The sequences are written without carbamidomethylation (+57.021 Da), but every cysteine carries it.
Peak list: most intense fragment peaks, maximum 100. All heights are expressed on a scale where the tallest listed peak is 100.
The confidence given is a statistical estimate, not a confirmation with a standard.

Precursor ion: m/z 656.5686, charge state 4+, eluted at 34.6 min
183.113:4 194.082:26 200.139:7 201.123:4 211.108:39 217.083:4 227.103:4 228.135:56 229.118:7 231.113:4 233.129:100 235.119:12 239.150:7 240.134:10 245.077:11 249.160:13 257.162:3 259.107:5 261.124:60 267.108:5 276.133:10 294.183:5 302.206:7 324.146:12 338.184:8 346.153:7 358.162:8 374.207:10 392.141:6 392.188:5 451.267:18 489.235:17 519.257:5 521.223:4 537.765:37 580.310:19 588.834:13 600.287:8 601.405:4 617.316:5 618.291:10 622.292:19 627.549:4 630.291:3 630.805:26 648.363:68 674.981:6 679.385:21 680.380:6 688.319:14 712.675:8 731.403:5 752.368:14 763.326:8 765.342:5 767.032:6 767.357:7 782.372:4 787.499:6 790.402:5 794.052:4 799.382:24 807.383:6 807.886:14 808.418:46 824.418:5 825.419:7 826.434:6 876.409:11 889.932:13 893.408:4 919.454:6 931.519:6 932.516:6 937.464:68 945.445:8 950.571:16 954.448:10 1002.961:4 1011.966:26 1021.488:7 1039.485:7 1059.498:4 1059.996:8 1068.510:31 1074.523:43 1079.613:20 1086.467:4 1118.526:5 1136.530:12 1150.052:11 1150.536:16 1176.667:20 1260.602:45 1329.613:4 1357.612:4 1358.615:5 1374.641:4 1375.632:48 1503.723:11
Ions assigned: 338.184: y2 +YR; 451.267: y3 +L; 580.310: y4 +E; 679.385: y5 +V; 808.418: y6 +E; 937.464: y7 +E; 1074.523: y8 +H; 537.765: y8(2+); 1260.602: y9 +W; 630.805: y9(2+); 1375.632: y10 +N(+0.98); 688.319: y10(2+); 1503.723: y11 +K; 752.368: y11(2+); 889.932: y13(2+) +FQ; 954.448: y14(2+) +E; 1011.966: y15(2+) +D; 674.981: y15(3+); 1068.510: y16(2+) +L; 712.675: y16(3+); 767.032: y17(3+) +Y; 799.382: y18(3+) +P; 228.135: b2 +VQ; 919.454: y7-H2O; 622.292: y9-NH3(2+); 1357.612: y10-H2O; 1358.615: y10-NH3; 807.383: y12-H2O(2+); 807.886: y12-NH3(2+); 945.445: y14-H2O(2+); 1002.961: y15-H2O(2+); 1059.498: y16-H2O(2+); 1059.996: y16-NH3(2+); 211.108: b2-NH3; 200.139: a2; 201.123: int LD-CO; 217.083: int DE-CO; 229.118: int LD; 233.129: int PY-CO; 245.077: int DE; 257.162: int QK; 261.124: int PY; 267.108: int HE; 276.133: int FQ; 324.146: int WH; 358.162: int LDE; 374.207: int PYL; 489.235: int PYLD; 519.257: int FQKN(+0.98); 521.223: int YLDE
Best hit: VQPYLDEFQKN(+0.98)WHEEVELYR (high)
Calculated monoisotopic mass: 2622.2391 Da
Error: +2.4 ppm
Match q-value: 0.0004
From protein: Apolipoprotein A-I (APOA1, A0A452S0P0)
Measured neutral mass: 2622.245 Da
Order taken from the database: V1-Q2, F8-Q9, Y19-R20

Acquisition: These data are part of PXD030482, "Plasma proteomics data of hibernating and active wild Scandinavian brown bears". Sample species: Ursus arctos arctos. Recorded for this sample: material: blood plasma (EDTA); extract: 50K MWCO filter permeate. Proteins were digested with trypsin. Acquisition: HCD on Q Exactive HF.